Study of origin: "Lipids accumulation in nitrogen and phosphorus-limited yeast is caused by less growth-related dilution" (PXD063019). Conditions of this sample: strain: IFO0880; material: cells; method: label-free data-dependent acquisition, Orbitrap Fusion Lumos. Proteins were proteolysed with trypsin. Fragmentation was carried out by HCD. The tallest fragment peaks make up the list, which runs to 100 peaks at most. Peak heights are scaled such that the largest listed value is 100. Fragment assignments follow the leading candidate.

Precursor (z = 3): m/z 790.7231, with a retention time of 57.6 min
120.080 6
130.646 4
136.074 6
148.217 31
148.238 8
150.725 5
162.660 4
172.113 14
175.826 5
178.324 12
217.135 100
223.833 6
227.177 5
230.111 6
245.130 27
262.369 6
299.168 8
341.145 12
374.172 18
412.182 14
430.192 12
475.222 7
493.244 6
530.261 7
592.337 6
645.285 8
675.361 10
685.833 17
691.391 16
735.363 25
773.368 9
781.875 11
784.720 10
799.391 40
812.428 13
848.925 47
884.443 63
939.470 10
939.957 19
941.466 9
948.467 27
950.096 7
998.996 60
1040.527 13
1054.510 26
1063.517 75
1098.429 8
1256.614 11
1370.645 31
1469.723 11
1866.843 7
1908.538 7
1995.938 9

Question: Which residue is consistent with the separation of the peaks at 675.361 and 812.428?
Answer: Difference 137.067, in line with histidine (H) (residue mass 137.059).

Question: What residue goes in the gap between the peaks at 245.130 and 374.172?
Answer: The observed gap, 129.042, agrees with the residue mass of glutamate (E), 129.043.

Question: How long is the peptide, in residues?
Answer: The peptide has 21 residues.

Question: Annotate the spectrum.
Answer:
y(6)	675.361
y(7) +H	812.428
y(8) +E	941.466
y(9) +V	1040.527
y(11) +TD	1256.614
y(12) +N	1370.645
y(12)(2+)	685.833
y(13) +V	1469.723
y(13)(2+)	735.363
y(14)(2+) +Q	799.391
y(15)(2+) +V	848.925
y(16)(2+) +A	884.443
y(17)(2+) +Q	948.467
y(18)(2+) +T	998.996
y(19)(2+) +E	1063.517
b(2) +MI	245.130
b(3) +E	374.172
b(4) +T	475.222
y(17)-18(2+)	939.470
y(17)-17(2+)	939.957
y(19)-18(2+)	1054.510
a(2)	217.135
precursor-18(3+)	784.720
internal TQ	230.111
internal QAV	299.168
internal ETQA	430.192

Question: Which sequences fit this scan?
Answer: MIETQAVQVNTDVEHGLEQTK (prob. 0.99)